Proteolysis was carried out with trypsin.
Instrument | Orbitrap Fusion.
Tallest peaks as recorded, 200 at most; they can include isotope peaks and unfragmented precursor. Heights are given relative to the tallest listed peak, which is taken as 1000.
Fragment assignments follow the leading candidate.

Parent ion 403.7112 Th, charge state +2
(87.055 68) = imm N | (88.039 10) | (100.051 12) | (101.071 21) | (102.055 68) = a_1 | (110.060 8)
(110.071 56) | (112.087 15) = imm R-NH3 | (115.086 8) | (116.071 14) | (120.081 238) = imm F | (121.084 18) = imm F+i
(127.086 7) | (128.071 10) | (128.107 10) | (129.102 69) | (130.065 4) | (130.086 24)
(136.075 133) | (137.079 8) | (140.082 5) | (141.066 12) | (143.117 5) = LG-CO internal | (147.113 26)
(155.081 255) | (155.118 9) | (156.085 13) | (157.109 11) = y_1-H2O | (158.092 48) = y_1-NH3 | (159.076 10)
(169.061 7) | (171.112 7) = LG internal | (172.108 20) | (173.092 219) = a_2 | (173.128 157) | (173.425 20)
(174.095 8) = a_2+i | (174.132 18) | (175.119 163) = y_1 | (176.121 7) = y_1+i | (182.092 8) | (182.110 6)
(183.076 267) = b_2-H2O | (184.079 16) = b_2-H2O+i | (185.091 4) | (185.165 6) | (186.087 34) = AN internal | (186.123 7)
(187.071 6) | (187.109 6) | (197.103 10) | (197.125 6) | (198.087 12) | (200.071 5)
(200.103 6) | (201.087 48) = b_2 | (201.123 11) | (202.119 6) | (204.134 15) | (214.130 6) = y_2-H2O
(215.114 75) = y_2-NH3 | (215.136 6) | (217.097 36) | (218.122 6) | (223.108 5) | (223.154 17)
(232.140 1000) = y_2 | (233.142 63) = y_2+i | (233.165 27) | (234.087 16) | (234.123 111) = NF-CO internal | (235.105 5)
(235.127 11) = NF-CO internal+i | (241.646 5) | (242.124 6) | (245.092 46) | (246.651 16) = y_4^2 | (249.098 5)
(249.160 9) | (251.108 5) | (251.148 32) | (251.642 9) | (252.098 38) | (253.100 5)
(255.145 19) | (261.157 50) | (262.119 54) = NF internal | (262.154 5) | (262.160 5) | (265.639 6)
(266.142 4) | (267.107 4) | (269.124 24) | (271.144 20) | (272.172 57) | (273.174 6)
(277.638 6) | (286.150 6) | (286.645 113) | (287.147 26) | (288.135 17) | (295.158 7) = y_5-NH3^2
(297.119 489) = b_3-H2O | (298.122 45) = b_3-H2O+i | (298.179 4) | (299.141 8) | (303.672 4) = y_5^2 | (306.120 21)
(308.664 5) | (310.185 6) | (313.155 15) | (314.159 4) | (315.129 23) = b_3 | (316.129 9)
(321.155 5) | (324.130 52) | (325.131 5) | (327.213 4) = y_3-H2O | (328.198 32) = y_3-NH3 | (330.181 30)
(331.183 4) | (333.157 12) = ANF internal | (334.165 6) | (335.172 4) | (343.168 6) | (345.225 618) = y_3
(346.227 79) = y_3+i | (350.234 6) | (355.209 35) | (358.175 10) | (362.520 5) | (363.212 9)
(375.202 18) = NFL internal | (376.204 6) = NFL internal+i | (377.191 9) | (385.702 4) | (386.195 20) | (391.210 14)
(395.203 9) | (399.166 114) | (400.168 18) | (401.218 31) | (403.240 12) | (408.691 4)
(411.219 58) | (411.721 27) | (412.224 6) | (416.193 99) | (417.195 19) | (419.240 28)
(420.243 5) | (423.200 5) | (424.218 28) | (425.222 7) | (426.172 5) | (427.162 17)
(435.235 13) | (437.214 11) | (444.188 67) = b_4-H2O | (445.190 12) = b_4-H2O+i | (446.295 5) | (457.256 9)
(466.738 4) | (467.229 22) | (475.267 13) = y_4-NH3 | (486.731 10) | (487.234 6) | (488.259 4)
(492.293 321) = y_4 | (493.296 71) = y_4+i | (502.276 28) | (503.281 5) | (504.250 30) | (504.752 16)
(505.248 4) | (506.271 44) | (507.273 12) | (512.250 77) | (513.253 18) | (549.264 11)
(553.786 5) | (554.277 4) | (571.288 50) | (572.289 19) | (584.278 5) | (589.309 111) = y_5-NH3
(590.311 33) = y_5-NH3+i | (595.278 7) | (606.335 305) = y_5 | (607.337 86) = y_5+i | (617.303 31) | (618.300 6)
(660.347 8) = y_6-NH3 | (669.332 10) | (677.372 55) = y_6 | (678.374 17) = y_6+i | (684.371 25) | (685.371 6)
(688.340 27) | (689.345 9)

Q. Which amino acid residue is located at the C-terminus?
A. It is arginine (R).

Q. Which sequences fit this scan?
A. EANFLGR
Probability correct: 0.99

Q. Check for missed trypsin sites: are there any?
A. No.

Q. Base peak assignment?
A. At m/z 232.140 the ion is y_2, which denotes the last 2 residues (GR), charge 1+.

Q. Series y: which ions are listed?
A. y1, y2, y3, y4, y5 and y6.